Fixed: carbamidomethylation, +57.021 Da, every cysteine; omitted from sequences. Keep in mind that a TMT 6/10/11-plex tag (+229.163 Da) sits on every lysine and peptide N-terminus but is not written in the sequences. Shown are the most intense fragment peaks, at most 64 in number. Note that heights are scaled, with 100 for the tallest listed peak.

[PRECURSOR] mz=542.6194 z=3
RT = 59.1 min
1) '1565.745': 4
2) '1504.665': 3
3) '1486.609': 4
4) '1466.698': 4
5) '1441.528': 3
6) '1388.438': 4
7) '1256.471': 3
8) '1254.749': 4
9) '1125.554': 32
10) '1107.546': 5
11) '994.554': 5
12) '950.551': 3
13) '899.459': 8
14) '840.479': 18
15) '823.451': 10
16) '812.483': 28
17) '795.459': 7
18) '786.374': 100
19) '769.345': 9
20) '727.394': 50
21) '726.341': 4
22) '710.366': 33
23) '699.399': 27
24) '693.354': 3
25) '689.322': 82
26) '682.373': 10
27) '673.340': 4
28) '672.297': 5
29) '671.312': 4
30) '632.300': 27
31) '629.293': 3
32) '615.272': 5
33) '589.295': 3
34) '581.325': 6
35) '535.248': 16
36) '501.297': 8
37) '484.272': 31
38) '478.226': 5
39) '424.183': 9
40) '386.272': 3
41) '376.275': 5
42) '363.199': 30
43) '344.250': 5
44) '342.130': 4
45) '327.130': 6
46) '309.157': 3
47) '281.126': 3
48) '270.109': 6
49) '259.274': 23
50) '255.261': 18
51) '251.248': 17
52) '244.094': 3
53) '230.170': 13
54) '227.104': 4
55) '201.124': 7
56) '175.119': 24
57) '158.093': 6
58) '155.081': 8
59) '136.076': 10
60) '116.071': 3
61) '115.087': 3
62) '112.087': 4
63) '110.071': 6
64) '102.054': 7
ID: RDPELPGPGDSTR
Estimated confidence: 0.99
Formula: C65[13C]4H113N20[15N]O24
Monoisotopic mass: 1624.8372 Da
Mass error: -0.5 ppm
Bonds covered: 10 of 12
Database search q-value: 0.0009
Taxon: Mytilus galloprovincialis
Measured neutral mass: 1624.836 Da
Order not shown by the fragments: P3-E4, S11-T12
Peaks accounted for:
175.119  y1 +R
363.199  y3 +ST
478.226  y4 +D
535.248  y5 +G
632.300  y6 +P
689.322  y7 +G
786.374  y8 +P
899.459  y9 +L
1125.554  y11 +PE
386.272  b1 +R
501.297  b2 +D
727.394  b4 +PE
840.479  b5 +L
994.554  b7 +PG
158.093  y1-NH3
615.272  y6-NH3
671.312  y7-H2O
672.297  y7-NH3
769.345  y8-NH3
1107.546  y11-H2O
484.272  b2-NH3
581.325  b3-NH3
710.366  b4-NH3
823.451  b5-NH3
699.399  a4
812.483  a5
155.081  internal PG
227.104  internal PE
270.109  internal PGD
309.157  internal PGPG
327.130  internal GPGD
342.130  internal DPE
424.183  internal PGPGD
102.054  imm E
112.087  imm R-NH3
230.170  intact tag

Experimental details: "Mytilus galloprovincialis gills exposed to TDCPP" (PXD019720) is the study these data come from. In terms of species, the sample is from Mytilus galloprovincialis. The sample: run type: fraction series; material: gills; mixed conditions: control, solvent control (acetone) and TDCPP 10 µg/L at 7 and 28 days; extract: high pH reversed-phase peptide fraction; fraction: fraction 1. Enzymatic digestion was performed using trypsin. Instrument: LTQ Orbitrap Elite.